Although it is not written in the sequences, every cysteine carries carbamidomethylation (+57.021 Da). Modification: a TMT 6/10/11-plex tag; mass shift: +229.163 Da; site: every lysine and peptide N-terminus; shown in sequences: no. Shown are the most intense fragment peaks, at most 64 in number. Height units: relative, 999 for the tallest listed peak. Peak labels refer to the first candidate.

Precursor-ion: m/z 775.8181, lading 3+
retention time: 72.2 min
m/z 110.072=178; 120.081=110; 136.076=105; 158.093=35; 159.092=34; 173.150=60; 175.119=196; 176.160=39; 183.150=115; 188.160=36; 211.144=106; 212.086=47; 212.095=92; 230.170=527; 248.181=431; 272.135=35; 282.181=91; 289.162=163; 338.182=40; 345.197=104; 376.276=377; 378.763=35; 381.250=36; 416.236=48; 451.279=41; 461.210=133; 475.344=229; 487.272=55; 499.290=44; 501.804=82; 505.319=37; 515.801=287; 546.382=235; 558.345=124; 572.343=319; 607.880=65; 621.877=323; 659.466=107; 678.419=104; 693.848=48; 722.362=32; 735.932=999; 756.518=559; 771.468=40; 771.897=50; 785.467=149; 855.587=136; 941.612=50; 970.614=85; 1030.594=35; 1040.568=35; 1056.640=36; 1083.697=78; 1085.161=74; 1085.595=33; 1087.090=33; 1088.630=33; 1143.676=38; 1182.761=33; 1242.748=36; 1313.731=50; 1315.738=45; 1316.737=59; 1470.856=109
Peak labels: y1 +K = 376.276 | y2 +V = 475.344 | y3 +A = 546.382 | y4 +L = 659.466 | y5 +P = 756.518 | y5^2 = 378.763 | y6 +V = 855.587 | y7 +D = 970.614 | y8 +I = 1083.697 | y9 +V = 1182.761 | b1 +D = 345.197 | b2 +A = 416.236 | b3 +A = 487.272 | b5^2 +GK = 451.279 | b6 +E = 1030.594 | b6^2 = 515.801 | b7 +I = 1143.676 | b7^2 = 572.343 | b8 +V = 1242.748 | b8^2 = 621.877 | b9^2 +I = 678.419 | b10 +D = 1470.856 | b10^2 = 735.932 | b11^2 +V = 785.467 | internal PL-28 = 183.150 | internal PL = 211.144 | internal PLA = 282.181 | internal VPLA = 381.250 | cleaved tag = 230.170
Call: DAAGKEIVIDVPLAVK [99%]
PTMs: only the fixed ones
Calculated monoisotopic mass: 2324.4288 Da
Intensity explained: 67%
Bond coverage: 14 of 15
From protein: Photosystem I reaction center subunit III (psaF, P31083)
Protein positions: 111-126
Protein's organism: Synechococcus sp.
Measured neutral mass: 2324.432 Da

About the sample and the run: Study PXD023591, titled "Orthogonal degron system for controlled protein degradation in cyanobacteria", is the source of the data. The sample material stems from Synechococcus elongatus PCC 7942 = FACHB-805. Recorded for this sample: strain: PCC 7942; method: TMT labelling, nanoLC-MS/MS Q Exactive HF-X, HCD DDA; mixed conditions: uninduced, 2 h induced, 4 h induced degron system (3 replicates each). The enzyme used for digestion was trypsin.